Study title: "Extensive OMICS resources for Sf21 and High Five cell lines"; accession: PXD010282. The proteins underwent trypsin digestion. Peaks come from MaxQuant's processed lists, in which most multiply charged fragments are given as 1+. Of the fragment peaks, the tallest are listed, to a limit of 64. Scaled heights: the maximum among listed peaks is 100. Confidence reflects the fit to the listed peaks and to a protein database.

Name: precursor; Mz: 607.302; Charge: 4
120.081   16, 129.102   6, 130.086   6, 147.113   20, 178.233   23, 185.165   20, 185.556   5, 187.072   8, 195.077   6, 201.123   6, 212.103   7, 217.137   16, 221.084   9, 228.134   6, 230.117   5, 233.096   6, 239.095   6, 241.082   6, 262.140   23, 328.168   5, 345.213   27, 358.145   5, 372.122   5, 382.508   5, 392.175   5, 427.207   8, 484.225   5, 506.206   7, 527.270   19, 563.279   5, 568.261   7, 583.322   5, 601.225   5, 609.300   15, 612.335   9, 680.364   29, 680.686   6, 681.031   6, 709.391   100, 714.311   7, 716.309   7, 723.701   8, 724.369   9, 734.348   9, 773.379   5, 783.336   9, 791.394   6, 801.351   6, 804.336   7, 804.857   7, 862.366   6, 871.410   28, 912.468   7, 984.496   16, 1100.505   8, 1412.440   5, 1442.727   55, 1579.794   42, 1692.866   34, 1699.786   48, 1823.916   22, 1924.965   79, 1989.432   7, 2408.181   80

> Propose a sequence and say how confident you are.
QEMLTMLHYDALRDPPPGVDK
How sure: confident
Could also be: none close

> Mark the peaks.
147.113 (y1 +K), 262.140 (y2 +D), 612.335 (y6), 709.391 (y7 +P), 1442.727 (y13), 1579.794 (y14 +H), 527.270 (y14+++), 1692.866 (y15 +L), 1823.916 (y16 +M), 912.468 (y16++), 1924.965 (y17 +T), 723.701 (y19+++ +ML), 129.102 (y1-H2O), 130.086 (y1-NH3), 241.082 (b2-NH3), 372.122 (b3-NH3), 484.225 (b4-H2O), 716.309 (b6-H2O), 1699.786 (b14-H2O), 230.117 (a2), 187.072 (internal-DA), 233.096 (internal-TM)

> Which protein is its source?
Cell division cycle 5-like protein (LOC113500681, A0A7E5WA39, Trichoplusia ni), residues 568 to 588.

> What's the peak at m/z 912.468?
The identity of the m/z 912.468 peak is y16++: the last 16 residues (MLHYDALRDPPPGVDK), charge 2+.